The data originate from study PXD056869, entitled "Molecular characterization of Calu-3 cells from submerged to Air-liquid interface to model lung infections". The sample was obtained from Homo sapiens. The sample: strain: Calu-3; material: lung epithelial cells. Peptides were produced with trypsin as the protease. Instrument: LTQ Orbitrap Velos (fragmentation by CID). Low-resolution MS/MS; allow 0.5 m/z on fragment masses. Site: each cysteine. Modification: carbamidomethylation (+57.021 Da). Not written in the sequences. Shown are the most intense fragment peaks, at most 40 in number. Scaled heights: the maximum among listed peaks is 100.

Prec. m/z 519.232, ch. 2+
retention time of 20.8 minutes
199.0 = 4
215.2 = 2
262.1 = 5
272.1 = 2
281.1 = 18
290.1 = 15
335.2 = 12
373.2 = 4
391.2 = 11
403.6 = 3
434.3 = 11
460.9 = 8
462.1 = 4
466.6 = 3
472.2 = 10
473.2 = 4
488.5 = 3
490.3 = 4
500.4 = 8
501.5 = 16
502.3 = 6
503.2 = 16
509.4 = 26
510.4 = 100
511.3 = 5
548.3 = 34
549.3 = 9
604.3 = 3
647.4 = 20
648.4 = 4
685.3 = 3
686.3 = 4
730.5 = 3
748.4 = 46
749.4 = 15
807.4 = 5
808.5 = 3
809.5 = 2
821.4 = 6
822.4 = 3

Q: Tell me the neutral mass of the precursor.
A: Neutral mass = 2 × (m/z − 1.00728) = 1036.449 Da.

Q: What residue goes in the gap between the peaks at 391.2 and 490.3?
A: The gap equals 99.1 and corresponds to valine (V), which has a residue mass of 99.1.

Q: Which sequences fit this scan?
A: {"CETVNVCR": 0.99}

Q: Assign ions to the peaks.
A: 335.2 is y_2, 434.3 is y_3, 548.3 is y_4, 647.4 is y_5, 748.4 is y_6, 290.1 is b_2, 391.2 is b_3, 490.3 is b_4, 604.3 is b_5, 730.5 is y_6-H2O, 272.1 is b_2-H2O, 373.2 is b_3-H2O, 472.2 is b_4-H2O, 685.3 is b_6-H2O, 686.3 is b_6-NH3, 262.1 is a_2, 510.4 is parent-H2O++, 473.2 is b_4-H2O M+1, 549.3 is y_4 M+1, 648.4 is y_5 M+1, 749.4 is y_6 M+1

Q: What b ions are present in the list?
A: b2, b3, b4 and b5.